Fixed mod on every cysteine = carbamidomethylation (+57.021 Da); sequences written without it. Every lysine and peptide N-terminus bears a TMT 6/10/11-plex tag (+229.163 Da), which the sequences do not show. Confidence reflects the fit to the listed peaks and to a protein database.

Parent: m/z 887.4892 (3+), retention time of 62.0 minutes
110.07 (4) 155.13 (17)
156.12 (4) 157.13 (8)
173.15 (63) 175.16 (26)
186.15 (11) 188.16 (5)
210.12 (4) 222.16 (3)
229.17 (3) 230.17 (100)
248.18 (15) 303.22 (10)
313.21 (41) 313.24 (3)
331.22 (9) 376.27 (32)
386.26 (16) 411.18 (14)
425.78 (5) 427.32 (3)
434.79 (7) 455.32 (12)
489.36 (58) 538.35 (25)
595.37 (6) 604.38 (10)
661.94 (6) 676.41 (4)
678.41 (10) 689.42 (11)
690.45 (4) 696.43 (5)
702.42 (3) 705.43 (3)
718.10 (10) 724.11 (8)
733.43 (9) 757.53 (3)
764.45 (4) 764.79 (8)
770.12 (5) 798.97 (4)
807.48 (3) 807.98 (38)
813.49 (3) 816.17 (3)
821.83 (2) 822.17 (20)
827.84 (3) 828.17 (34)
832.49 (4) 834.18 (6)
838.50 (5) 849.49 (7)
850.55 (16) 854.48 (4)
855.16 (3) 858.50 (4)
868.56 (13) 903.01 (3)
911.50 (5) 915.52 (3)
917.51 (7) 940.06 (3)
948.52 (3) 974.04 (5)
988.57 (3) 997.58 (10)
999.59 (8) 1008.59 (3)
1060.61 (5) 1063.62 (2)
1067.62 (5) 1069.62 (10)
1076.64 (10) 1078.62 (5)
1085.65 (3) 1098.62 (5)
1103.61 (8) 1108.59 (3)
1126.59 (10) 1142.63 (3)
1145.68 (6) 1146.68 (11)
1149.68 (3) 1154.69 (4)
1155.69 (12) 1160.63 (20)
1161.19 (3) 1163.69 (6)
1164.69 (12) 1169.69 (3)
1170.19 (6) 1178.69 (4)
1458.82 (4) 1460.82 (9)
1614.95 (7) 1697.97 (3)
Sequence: T[+79.9663]PKT[+79.9663]PKGPSSVEDIK (60%); T[+79.9663]PKTPKGPSS[+79.9663]VEDIK (20%); T[+79.9663]PKTPKGPS[+79.9663]SVEDIK (15%)
The peaks do not settle the modification site.
Taxon: Homo sapiens | Neutral mass: 2659.446 Da
Peak annotations (best match):
* 376.27 = y1 +K
* 489.36 = y2 +I
* 604.38 = y3 +D
* 733.43 = y4 +E
* 832.49 = y5 +V
* 1103.61 = y8 +PSS
* 1160.63 = y9 +G
* 1614.95 = y11 +PK
* 807.98 = y11^2
* 411.18 = b1 +T[+79.9663]
* 1142.63 = y9-18
* 798.97 = y11-18^2
* 1697.97 = y12-98
* 849.49 = y12-98^2
* 1076.64 = y14-98^2
* 948.52 = b4-98
* 230.17 = intact tag

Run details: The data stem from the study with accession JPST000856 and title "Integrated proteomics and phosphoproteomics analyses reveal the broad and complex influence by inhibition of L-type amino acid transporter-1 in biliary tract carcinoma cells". The sample was prepared from Homo sapiens. Sample details: strain: HuCCT1; material: biliary tract cancer cells; extract: IMAC phosphopeptide enrichment. Cleaved with trypsin. Mass spectrometer used: Q Exactive.